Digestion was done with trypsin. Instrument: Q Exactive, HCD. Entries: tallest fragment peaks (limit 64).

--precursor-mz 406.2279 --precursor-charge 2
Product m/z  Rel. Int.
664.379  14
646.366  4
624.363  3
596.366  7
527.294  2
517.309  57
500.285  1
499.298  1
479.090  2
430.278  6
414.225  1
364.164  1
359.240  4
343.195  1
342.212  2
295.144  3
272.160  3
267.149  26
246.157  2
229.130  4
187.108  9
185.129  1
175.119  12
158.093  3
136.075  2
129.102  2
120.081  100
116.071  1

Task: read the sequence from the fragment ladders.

The precursor, m/z 406.2279 with charge state 2+, has neutral mass 810.441 Da.

Here is the y series, read from the C-terminus and starting from water plus a proton (19.018):
y1 175.119: +156.101 = R
y2 246.157: +71.038 = A
y3 359.240: +113.083 = L/I
y4 430.278: +71.038 = A
y5 517.309: +87.031 = S
y6 664.379: +147.070 = F
Final y -> MH+: 147.07 = F

The peptide comes out as FFSALAR, calculated mass 810.439 Da. The mass differences alone cannot distinguish L from I.

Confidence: almost certain
Ion assignments:
175.119,y1
246.157,y2
359.240,y3
430.278,y4
517.309,y5
664.379,y6
295.144,b2
158.093,y1-NH3
229.130,y2-NH3
342.212,y3-NH3
499.298,y5-H2O
500.285,y5-NH3
646.366,y6-H2O
364.164,b3-H2O
267.149,a2
185.129,int AL
272.160,int SAL
343.195,int SALA
120.081,F immonium